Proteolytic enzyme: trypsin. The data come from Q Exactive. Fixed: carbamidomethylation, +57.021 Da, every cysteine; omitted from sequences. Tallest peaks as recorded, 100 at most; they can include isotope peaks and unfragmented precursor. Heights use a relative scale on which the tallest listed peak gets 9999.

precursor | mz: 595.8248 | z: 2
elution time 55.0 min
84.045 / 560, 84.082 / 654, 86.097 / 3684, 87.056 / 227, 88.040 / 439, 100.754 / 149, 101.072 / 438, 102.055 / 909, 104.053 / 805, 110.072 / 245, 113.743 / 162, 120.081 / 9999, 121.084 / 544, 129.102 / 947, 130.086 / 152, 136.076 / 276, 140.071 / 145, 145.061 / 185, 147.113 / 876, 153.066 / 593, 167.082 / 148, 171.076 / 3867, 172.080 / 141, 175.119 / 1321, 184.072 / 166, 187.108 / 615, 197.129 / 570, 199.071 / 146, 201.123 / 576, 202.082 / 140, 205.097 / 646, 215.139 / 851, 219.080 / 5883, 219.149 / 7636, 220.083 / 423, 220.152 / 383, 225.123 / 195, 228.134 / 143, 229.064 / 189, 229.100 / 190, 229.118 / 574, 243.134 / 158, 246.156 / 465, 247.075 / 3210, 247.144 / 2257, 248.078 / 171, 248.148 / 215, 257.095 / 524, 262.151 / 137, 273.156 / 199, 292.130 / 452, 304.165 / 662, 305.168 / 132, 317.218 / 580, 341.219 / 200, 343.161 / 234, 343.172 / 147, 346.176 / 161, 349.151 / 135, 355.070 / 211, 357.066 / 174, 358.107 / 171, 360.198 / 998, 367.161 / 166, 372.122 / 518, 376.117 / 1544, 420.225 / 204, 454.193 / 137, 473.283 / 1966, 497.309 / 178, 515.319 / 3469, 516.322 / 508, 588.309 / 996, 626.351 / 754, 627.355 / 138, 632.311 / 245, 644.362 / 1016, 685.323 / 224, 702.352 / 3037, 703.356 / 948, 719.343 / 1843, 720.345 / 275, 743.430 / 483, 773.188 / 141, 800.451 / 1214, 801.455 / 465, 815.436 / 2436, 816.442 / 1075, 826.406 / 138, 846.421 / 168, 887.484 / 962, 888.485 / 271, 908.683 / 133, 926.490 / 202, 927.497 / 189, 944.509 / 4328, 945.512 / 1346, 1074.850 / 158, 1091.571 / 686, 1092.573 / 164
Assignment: VFGSGVEPTGLK
Conf.: confident
Modifications: none
Bond coverage: 9 of 11
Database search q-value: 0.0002
Observed mass: 1189.635 Da
Annotated peaks: 84.045 is Imm-E-H2O; 84.082 is Imm-K-NH3; 86.097 is Imm-L/I; 102.055 is Imm-E; 120.081 is Imm-F; 121.084 is Imm-F iso1; 129.102 is y1-H2O+; 130.086 is y1-NH3+; 145.061 is int. GS; 147.113 is y1+; 184.072 is int. GSG-H2O; 201.123 is int. VE-CO; 202.082 is int. GSG; 205.097 is int. FG; 219.149 is a2+; 220.152 is a2+ iso1; 229.118 is int. VE; 247.144 is b2+; 248.148 is b2+ iso1; 292.130 is int. FGS; 304.165 is b3+; 305.168 is b3+ iso1; 317.218 is y3+; 349.151 is int. FGSG; 497.309 is y5-H2O+; 515.319 is y5+; 516.322 is y5+ iso1; 626.351 is y6-H2O+; 627.355 is y6-H2O+ iso1; 644.362 is y6+; 743.430 is y7+; 800.451 is y8+; 801.455 is y8+ iso1; 887.484 is y9+; 888.485 is y9+ iso1; 926.490 is y10-H2O+; 927.497 is y10-H2O+ iso1; 944.509 is y10+; 945.512 is y10+ iso1; 1091.571 is y11+; 1092.573 is y11+ iso1